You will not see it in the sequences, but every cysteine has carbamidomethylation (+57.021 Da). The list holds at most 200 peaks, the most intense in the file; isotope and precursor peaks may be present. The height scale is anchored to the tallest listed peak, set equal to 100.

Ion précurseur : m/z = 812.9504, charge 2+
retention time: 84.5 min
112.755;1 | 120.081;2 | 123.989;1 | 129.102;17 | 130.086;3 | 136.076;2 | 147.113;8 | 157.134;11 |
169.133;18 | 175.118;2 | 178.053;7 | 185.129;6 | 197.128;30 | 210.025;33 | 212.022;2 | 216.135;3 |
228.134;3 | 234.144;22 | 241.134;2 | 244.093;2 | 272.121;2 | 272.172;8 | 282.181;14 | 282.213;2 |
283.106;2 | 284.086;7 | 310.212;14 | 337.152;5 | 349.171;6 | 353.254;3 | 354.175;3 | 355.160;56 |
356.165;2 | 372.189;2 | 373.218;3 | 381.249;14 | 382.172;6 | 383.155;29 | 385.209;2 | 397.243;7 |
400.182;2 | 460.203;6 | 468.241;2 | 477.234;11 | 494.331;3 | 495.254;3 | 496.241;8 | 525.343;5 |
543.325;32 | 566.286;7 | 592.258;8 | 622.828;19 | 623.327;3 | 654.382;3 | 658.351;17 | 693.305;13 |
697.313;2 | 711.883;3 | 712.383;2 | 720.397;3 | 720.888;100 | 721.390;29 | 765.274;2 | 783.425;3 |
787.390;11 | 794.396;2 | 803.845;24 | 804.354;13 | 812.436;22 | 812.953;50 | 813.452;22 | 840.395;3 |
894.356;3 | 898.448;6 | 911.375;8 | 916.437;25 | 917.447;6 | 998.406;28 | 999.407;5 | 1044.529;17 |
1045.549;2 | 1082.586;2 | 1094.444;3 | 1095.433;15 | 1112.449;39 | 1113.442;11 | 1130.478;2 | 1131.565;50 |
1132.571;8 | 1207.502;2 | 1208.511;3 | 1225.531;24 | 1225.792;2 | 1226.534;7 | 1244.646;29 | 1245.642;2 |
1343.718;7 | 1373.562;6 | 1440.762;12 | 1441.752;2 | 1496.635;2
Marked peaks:
- y13 2+, 720.888
- y10, 1131.565
- prec 2+, 812.953
- y5, 543.325
- internal-PV, 197.128
- y11, 1244.646
- y13 2+ 13C, 721.390
- y8, 916.437
- prec 2+ 13C, 813.452
- y11 2+, 622.828
- internal-PV-CO, 169.133
- y9, 1044.529
- y6, 658.351
- b4, 381.249
- internal-LPV, 310.212
- b3, 282.181
- y13, 1440.762
- a2, 157.134
- y7, 787.390
- y10 13C, 1132.571
- y2, 272.172
- y12, 1343.718
- internal-PVIS, 397.243
- y10 2+, 566.286
- b2, 185.129
- y8 13C, 917.447
- internal-PVISK, 525.343
- internal-PVISKE, 654.382
- a4, 353.254
- y3, 373.218
- y11 2+ 13C, 623.327
- internal-SK, 216.135
- y13-H2O 2+, 711.883
- b5, 494.331
- y11 13C, 1245.642
- y13-H2O 2+ 13C, 712.383
- y1, 175.118
Possible sequences: {"ALPVISKEEN(+0.98)GITPR": "99%"}
Calculated monoisotopic mass: 1623.8832 Da | Explained intensity: 53% | Bond coverage: 12 of 14 | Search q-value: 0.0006 | Organism: Drosophila melanogaster | Measured neutral mass: 1623.886 Da

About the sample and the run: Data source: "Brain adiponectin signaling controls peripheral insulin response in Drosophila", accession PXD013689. This one is from Drosophila melanogaster. Co-immunoprecipitation mass spectrometry was used to find endogenous interactors of the Drosophila adiponectin receptor (AdipoR). Myc-tagged AdipoR was pulled down with anti-Myc beads from larvae that express it ubiquitously. Wild-type larvae and larvae expressing an unrelated Myc-tagged seven-pass membrane protein (Smo-myc) served as negative controls, and co-expression with human adiponectin served as a positive control, each in triplicate. Conditions of this sample: material: whole larvae lysate; extract: anti-Myc immunoprecipitation. Proteins were cut into peptides with trypsin. Acquired on Q Exactive.